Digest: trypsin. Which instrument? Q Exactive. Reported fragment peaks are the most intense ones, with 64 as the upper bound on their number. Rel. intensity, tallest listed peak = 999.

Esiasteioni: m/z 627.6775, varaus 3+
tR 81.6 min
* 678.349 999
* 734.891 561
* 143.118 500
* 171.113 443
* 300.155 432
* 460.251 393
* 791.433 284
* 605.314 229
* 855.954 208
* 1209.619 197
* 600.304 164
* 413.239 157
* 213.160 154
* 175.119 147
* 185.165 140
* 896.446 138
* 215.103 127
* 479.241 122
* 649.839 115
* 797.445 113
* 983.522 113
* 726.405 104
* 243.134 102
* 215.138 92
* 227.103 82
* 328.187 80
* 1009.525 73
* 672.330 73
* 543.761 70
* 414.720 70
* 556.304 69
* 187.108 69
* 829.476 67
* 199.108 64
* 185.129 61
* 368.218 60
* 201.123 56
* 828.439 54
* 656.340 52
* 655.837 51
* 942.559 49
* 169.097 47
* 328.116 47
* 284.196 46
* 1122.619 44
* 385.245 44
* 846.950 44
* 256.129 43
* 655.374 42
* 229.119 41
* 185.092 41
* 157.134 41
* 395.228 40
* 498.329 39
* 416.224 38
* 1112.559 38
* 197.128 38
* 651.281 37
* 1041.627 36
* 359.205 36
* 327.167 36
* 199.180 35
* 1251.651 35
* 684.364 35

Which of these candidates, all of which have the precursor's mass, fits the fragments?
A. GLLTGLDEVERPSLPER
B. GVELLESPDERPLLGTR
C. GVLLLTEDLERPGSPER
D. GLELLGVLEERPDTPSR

Option D: GLELLGVLEERPDTPSR. Count of matched b and y ions: 7 for A, 1 for B, 1 for C and 17 for D.

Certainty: 90%
Peak annotations: 143.12 = a2; 171.11 = b2; 175.12 = y1; 185.09 = int PS; 185.17 = int VL-CO; 199.11 = int TP; 213.16 = int VL; 215.14 = int LE-CO; 243.13 = int LE; 284.20 = int LLG; 300.16 = b3; 359.21 = y3; 385.25 = a4; 395.23 = b4-H2O; 413.24 = b4; 414.72 = y7 2+; 460.25 = y4; 479.24 = y8 2+; 543.76 = y9 2+; 600.30 = y10 2+; 649.84 = y11 2+; 672.33 = y6; 678.35 = y12 2+; 734.89 = y13 2+; 791.43 = y14 2+; 828.44 = y7; 846.95 = y15-H2O 2+; 855.95 = y15 2+
Further peaks fit a co-eluting peptide: VDLAATTPEWAAVHMLR [z=3] - 215.10 = b2; 328.19 = b3; 556.30 = y4; 655.37 = y5; 726.41 = y6; 797.45 = y7; 983.52 = y8; 1209.62 = y10